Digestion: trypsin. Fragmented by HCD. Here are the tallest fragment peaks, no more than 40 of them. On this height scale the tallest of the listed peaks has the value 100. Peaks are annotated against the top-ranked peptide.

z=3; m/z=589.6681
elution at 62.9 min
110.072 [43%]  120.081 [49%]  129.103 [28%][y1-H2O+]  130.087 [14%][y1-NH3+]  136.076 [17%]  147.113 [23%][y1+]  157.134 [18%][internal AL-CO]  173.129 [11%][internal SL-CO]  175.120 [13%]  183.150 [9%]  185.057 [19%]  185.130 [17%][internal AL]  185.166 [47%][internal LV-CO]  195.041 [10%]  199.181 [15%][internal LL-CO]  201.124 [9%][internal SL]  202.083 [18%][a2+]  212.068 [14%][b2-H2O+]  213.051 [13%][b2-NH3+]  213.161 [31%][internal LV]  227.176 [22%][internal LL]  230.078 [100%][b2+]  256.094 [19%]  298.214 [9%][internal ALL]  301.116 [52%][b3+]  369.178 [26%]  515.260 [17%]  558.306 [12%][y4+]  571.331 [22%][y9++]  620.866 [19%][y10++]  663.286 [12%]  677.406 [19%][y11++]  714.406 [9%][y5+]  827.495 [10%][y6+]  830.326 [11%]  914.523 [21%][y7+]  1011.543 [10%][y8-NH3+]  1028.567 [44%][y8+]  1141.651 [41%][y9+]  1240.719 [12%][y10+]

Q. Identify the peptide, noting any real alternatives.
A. DNALLVLNSLRPWQK (confidence 0.99)

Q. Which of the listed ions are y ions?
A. y1, y4, y5, y6, y7, y8, y9, y10 and y11.

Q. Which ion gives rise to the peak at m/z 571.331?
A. Ion y9++ is the peak at m/z 571.331: the last 9 residues (LNSLRPWQK), charge 2+.

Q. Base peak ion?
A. Assignment for m/z 230.078: b2+, i.e. the first 2 residues (DN), charge 1+.